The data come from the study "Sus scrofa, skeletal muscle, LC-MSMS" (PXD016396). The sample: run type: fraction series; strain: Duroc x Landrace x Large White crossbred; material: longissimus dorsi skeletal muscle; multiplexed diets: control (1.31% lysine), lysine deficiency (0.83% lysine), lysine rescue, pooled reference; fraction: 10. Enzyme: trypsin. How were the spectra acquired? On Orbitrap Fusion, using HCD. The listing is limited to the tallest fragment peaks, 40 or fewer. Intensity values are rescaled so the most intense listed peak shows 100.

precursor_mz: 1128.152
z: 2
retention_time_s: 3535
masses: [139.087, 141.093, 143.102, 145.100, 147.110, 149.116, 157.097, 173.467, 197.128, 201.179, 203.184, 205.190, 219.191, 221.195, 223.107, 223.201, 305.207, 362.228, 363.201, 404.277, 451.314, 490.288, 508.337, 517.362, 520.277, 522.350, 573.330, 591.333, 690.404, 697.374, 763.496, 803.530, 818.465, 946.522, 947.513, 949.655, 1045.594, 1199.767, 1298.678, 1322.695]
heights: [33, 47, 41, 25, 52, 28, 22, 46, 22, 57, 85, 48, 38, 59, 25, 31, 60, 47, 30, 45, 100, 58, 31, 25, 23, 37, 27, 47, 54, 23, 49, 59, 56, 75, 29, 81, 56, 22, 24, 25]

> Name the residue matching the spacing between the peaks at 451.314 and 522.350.
gap=71.036; residue=alanine (A); residue mass=71.037

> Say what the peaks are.
451.314 y1 +K(itraq8), 522.350 y2 +A, 763.496 y5 +GAL, 362.228 b1 +(itraq8)-G, 490.288 b2 +Q, 591.333 b3 +T, 690.404 b4 +V, 818.465 b5 +Q, 946.522 b6 +Q, 1045.594 b7 +V, 1322.695 b9 +YN, 573.330 b3-H2O

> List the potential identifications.
(itraq8)-GQTVQQVYNAVGALAK(itraq8)
Confidence: very strong